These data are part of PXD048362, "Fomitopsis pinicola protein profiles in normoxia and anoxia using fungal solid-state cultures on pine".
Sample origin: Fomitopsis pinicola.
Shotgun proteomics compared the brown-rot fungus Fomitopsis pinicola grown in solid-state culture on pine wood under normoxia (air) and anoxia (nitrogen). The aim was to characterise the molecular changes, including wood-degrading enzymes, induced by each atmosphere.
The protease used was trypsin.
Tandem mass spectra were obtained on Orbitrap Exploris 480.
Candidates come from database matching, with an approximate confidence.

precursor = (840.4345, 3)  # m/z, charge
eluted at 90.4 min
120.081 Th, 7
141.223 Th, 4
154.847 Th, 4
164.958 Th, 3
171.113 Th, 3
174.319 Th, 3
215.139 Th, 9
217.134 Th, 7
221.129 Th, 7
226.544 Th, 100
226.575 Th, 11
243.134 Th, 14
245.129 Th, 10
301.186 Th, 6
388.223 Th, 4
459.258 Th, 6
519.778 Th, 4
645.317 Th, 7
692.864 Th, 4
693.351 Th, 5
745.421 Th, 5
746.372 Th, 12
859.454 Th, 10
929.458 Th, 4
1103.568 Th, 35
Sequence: IELSSTSQTEINLPFITADASGPK
Confidence in the match: 90%
Other possibilities: none
Molecular formula: C110H179N27O40; Precursor mass error: +0.6 ppm; Cleavages seen: 8 of 23; Order not fixed by the main ion series: I1-E2, L3-L13, P14-F15, A18-D19, G22-K24
Annotation: 120.081 [imm. F], 215.139 [a2], 217.134 [internal-PF-CO], 221.129 [y5-H2O++], 243.134 [b2], 245.129 [internal-PF], 301.186 [y3], 388.223 [y4], 459.258 [y5], 645.317 [y7], 746.372 [y8], 859.454 [y9], 929.458 [b9-H2O], 1103.568 [y11]